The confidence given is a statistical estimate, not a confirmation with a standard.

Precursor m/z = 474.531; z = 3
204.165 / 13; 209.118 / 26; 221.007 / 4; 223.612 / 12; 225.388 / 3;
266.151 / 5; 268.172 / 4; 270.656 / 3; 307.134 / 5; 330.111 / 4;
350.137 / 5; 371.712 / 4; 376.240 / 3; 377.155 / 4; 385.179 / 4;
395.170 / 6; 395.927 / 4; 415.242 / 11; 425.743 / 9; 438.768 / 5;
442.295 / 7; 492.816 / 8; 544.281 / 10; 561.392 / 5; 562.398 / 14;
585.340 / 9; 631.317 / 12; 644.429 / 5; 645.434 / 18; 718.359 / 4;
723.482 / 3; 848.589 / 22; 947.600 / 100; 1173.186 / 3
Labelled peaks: 631.317 y5, 415.242 y3, 544.281 y4, 395.170 b4-H3PO4, 718.359 y6, 268.172 y2
Sequences that fit:
- HSST[Phospho]PNSSEFSR[Label:13C(6)], probability 50%
- HSS[Phospho]TPNSSEFSR[Label:13C(6)], probability 20%
- HS[Phospho]STPNSSEFSR[Label:13C(6)], probability 15%
Organism: Homo sapiens

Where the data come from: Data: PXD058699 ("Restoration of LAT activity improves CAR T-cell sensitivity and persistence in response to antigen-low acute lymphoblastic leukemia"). Material from Homo sapiens was analysed. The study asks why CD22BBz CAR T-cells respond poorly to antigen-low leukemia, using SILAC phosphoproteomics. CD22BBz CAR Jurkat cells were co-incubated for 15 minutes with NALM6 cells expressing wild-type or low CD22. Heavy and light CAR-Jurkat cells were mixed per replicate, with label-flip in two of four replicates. The protein sample was treated with trypsin for digestion. These spectra were measured on Q Exactive HF-X. Multiply charged fragments may be listed at their singly charged m/z, since the data were charge-deconvoluted.